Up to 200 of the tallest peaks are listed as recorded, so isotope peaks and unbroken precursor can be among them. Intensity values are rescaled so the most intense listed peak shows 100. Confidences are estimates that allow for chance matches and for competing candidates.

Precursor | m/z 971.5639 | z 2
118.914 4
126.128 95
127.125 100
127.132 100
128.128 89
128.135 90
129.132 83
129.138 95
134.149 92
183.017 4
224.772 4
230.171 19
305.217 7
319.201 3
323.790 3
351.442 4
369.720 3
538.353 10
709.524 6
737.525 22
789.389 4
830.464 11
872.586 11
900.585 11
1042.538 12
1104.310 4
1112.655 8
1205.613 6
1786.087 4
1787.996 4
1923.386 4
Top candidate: [TMTpro]-K[TMTpro]YPDYESK[TMTpro]
Probability correct: 0.99
Formula: C71[13C]21H143N13[15N]6O25
Precursor error: +5.3 ppm
Bonds covered: 4 of 7
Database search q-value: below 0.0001
Precursor neutral mass: 1941.113 Da
Residues the ladder does not order: P3-D4, Y5-E6, S7-K8
Fragment assignments:
126.128  tag reporter
127.125  tag reporter
127.132  tag reporter
128.128  tag reporter
128.135  tag reporter
129.132  tag reporter
129.138  tag reporter
134.149  tag reporter
305.217  whole tag
538.353  y2
709.524  a1
737.525  b1
830.464  y4
872.586  a2
900.585  b2
1042.538  y6
1112.655  b4
1205.613  y7

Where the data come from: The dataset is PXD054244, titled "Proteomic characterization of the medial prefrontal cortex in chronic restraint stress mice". Taxon: Mus musculus. Conditions of this sample: material: medial prefrontal cortex. Digestion: trypsin. The experiment used Orbitrap Fusion Lumos as its mass spectrometer.